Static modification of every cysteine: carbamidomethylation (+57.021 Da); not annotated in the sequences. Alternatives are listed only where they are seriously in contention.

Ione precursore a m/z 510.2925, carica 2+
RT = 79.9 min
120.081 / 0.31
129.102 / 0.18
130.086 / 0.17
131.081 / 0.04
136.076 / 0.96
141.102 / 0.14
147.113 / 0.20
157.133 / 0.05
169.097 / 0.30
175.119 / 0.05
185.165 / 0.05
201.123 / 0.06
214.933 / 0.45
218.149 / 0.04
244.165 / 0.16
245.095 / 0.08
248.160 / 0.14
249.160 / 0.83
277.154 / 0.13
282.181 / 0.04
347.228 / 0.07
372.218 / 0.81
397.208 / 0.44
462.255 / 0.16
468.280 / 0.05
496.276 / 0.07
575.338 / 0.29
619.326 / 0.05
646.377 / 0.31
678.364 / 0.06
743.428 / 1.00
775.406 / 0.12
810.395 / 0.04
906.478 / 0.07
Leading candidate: IYPAIDVTK [99%]
PTMs: none; Elemental formula: C48H78N10O14; Monoisotopic mass: 1018.5699 Da; Bonds covered: 7 of 8; Neutral mass: 1018.570 Da; Residues whose order the peaks leave open: I1-Y2
Annotation:
mz,ion
147.11,y1
248.16,y2
347.23,y3
462.26,y4
575.34,y5
646.38,y6
743.43,y7
372.22,y7^2
277.15,b2
129.10,y1-18
130.09,y1-17
249.16,a2
141.10,int PA-28
169.10,int PA
201.12,int VT
282.18,int PAI
397.21,int PAID
496.28,int PAIDV
136.08,Y immonium

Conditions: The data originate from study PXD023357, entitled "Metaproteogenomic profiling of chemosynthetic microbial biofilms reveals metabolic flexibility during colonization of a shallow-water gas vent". Conditions of this sample: organism: microbial mat metagenome (Epsilon- and Gammaproteobacteria); material: filamentous microbial biofilm; setting: shallow-water marine gas vent, about 3 m depth; extract: total protein, Laemmli buffer and urea, in-gel trypsin digest; method: label-free nanoLC-MS/MS, C18, Q Exactive HF, data-dependent acquisition. Proteins were proteolysed with trypsin.